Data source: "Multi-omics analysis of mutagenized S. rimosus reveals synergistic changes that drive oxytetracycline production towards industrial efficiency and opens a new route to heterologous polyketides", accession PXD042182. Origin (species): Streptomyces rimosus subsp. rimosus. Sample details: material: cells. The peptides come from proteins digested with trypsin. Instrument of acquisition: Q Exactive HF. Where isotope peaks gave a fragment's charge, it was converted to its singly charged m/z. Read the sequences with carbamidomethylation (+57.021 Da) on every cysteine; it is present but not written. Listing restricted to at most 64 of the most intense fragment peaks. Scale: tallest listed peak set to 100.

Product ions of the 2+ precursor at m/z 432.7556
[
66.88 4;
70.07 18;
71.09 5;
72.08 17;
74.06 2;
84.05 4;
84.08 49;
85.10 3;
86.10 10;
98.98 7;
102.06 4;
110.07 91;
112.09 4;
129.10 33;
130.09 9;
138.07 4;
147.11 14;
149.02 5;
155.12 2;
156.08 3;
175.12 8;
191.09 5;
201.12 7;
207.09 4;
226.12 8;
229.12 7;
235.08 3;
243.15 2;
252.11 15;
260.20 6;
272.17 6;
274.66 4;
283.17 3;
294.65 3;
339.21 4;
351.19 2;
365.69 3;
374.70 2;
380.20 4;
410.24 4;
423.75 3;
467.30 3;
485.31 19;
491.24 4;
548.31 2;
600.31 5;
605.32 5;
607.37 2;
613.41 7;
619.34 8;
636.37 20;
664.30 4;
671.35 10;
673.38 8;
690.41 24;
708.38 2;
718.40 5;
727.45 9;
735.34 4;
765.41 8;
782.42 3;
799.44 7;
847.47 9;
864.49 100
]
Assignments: 70.07 [imm. P], 84.05 [imm. Q-17], 84.08 [imm. K-17], 86.10 [imm. L/I], 110.07 [imm. H], 129.10 [y1-18], 130.09 [y1-17], 147.11 [y1], 235.08 [b2-17], 252.11 [b2], 260.20 [y2], 294.65 [b5-17(2+)], 339.21 [PQI internal], 351.19 [b6-17(2+)], 380.20 [b3], 423.75 [precursor-18(2+)], 467.30 [y4-18], 485.31 [y4], 605.32 [b5], 613.41 [y5], 690.41 [a6], 718.40 [b6], 727.45 [y6]
Proposed peptide: HNKPQIK
Probability: 99%
Modified residues: none; Calculated mass: 863.4977 Da; Share of listed intensity explained: 51%; Bond coverage: 5 of 6; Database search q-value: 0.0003; Residues the ladder does not order: P4-Q5